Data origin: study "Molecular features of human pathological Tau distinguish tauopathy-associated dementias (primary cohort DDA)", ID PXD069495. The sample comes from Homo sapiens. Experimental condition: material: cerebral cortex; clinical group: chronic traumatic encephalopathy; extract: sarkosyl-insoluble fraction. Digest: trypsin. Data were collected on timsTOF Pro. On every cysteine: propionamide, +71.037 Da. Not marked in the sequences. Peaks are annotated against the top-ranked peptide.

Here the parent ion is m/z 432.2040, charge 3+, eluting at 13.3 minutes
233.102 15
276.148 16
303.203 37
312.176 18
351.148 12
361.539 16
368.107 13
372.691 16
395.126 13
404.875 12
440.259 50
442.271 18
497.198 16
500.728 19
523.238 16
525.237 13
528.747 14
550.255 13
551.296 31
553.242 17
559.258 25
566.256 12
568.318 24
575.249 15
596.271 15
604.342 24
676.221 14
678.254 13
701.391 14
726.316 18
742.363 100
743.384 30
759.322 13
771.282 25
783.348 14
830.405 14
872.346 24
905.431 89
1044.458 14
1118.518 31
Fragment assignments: 276.148: y5-NH3++, 303.203: y3, 440.259: y4, 525.237: a4, 551.296: y5-NH3, 553.242: b4, 568.318: y5, 742.363: y6, 905.431: y7
Rank 1: LM[+15.9949]EYCQHGVK
Chance of being right: 0.99
Other contenders: -
Chemical formula: C55H87N15O17S2 | Precursor error: +4.3 ppm | Backbone bonds with an ion: 5 of 9 | Protein match: Cytosolic 10-formyltetrahydrofolate dehydrogenase (ALDH1L1, O75891) | Species: Homo sapiens